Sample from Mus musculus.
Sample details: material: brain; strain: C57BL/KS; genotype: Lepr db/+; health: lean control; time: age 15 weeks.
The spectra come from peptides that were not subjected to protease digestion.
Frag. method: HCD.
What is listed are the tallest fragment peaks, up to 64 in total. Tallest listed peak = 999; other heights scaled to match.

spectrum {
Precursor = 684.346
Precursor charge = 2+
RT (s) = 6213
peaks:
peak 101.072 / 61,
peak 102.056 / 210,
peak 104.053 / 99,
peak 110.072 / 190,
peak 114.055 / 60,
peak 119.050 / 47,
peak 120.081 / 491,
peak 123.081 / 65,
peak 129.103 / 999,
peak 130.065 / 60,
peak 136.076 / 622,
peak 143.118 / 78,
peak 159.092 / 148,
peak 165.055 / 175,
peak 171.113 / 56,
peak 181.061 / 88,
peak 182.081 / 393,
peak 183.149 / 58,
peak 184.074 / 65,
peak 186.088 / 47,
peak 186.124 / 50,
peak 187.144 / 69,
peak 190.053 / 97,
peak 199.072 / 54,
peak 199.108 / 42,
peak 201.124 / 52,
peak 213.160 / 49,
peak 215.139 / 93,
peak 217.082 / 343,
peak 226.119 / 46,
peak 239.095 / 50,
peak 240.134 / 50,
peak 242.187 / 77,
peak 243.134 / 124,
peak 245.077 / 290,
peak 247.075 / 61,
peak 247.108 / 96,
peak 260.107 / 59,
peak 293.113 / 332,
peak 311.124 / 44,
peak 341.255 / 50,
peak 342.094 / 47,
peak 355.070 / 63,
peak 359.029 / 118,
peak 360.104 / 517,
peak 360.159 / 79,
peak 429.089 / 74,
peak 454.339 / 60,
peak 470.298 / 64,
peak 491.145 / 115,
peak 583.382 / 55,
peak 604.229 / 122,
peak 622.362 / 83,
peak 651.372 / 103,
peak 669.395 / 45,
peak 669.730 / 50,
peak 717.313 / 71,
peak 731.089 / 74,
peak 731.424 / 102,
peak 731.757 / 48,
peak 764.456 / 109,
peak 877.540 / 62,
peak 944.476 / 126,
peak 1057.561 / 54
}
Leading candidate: DEDMLLKVLEY (prob. 0.99)
Modified residues: none | Chemical formula: C61H98N12O21S | Calculated monoisotopic mass: 1366.6690 Da | Explained intensity: 51% | Backbone bonds with an ion: 8 of 10 | Protein's organism: Mus musculus | Residues the ladder does not order: D1-E2, K7-V8
Annotation: imm E (102.056), imm M (104.053), imm Y (136.076), y1 (182.081), int VL (213.160), int LE-CO (215.139), a2 (217.082), int LK (242.187), int LE (243.134), b2 (245.077), int DM (247.075), y2-H2O (293.113), y2 (311.124), int LKV (341.255), b3-H2O (342.094), b3 (360.104), int DML (360.159), int LLKV (454.339), int KVLE (470.298), b4 (491.145), b5 (604.229), y5 (651.372), b6 (717.313), y6 (764.456), y7 (877.540), b8 (944.476), b9 (1057.561)